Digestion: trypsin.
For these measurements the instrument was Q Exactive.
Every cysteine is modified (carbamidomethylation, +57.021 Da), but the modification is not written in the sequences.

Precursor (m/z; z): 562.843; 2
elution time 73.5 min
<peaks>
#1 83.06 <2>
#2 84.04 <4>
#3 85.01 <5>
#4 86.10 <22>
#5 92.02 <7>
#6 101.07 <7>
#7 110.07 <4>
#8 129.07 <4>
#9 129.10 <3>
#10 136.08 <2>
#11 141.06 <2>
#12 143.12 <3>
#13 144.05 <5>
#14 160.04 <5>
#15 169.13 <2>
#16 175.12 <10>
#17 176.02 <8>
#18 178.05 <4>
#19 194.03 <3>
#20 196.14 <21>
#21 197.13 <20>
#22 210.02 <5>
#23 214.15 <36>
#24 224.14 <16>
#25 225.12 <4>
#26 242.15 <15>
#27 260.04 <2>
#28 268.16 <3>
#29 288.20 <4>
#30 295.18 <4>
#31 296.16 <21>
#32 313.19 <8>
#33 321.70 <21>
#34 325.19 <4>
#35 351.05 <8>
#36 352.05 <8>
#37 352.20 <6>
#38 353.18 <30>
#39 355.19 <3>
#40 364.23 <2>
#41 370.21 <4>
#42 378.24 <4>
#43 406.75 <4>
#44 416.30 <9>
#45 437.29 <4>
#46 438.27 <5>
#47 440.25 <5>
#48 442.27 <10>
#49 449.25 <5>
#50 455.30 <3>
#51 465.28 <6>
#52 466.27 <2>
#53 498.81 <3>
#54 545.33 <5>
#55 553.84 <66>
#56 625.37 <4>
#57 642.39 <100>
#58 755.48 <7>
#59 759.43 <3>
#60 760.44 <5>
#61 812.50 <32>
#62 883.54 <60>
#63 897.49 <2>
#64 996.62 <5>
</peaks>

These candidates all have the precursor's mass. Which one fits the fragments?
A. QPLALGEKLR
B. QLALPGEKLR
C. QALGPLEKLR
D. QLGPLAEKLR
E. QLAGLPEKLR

Choice E (QLAGLPEKLR). Matched b and y ion counts: 6 for A, 12 for B, 12 for C, 9 for D and 17 for E.

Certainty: 0.99
Peak annotations: 84.04 imm. E-H2O | 86.10 imm. L/I | 101.07 a1+ | 129.07 int(AG) | 175.12 y1+ | 214.15 a2+ | 224.14 b2-H2O+ | 225.12 b2-NH3+ | 242.15 b2+ | 268.16 int(GLP) | 288.20 y2+ | 295.18 b3-H2O+ | 296.16 b3-NH3+ | 313.19 b3+ | 321.70 y5++ | 352.20 b4-H2O+ | 353.18 b4-NH3+ | 355.19 int(PEK) | 370.21 b4+ | 378.24 y6++ | 406.75 y7++ | 416.30 y3+ | 442.27 y8++ | 465.28 b5-H2O+ | 466.27 b5-NH3+ | 498.81 y9++ | 545.33 y4+ | 553.84 precursor-H2O++ | 625.37 y5-NH3+ | 642.39 y5+ | 755.48 y6+ | 812.50 y7+ | 883.54 y8+ | 996.62 y9+